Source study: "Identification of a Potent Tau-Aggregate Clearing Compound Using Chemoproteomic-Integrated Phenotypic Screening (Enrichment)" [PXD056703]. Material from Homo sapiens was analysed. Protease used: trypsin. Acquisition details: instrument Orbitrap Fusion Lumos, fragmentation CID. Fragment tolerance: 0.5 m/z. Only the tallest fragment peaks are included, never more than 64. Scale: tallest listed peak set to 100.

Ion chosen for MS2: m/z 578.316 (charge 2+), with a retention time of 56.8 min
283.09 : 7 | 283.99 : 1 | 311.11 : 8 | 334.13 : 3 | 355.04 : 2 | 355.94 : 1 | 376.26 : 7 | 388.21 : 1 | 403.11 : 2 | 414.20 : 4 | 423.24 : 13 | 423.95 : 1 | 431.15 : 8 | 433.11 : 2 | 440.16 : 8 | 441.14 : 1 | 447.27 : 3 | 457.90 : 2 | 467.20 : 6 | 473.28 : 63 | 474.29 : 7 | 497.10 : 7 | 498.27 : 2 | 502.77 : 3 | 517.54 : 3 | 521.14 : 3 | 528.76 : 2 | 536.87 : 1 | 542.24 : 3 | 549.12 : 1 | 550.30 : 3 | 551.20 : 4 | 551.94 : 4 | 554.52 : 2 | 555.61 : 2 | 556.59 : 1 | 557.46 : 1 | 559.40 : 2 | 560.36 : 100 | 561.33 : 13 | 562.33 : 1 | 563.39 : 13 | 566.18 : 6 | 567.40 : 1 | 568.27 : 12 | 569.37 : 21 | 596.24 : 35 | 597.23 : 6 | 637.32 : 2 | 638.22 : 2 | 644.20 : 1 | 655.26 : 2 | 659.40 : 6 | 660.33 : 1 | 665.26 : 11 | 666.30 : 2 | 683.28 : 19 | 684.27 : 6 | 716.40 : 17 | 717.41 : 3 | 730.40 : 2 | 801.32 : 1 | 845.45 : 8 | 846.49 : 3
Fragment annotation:
m/z 283.09: a2
m/z 311.11: b2
m/z 376.26: y1
m/z 423.24: y6++
m/z 440.16: b3
m/z 441.14: b3 isotope
m/z 473.28: y2
m/z 474.29: y2 isotope
m/z 497.10: b4
m/z 498.27: b4 isotope
m/z 542.24: y3-H2O
m/z 560.36: y3
m/z 561.33: y3 isotope
m/z 568.27: a5
m/z 569.37: precursor-H2O++
m/z 596.24: b5
m/z 597.23: b5 isotope
m/z 655.26: a6
m/z 659.40: y4
m/z 660.33: y4 isotope
m/z 665.26: b6-H2O
m/z 666.30: b6-H2O isotope
m/z 683.28: b6
m/z 684.27: b6 isotope
m/z 716.40: y5
m/z 717.41: y5 isotope
m/z 845.45: y6
m/z 846.49: y6 isotope
Shortlist:
  YFEGVSPK[+229.1629] (very strong, 99%)
Mods: a TMT 6/10/11-plex tag on K8 | Elemental formula: C52[13C]4H83N10[15N]O15 | Bond coverage: 6 of 7 | Protein: DNA-dependent protein kinase catalytic subunit (PRKDC, P78527) | Position in protein: 682-689 | Order not shown by the fragments: Y1-F2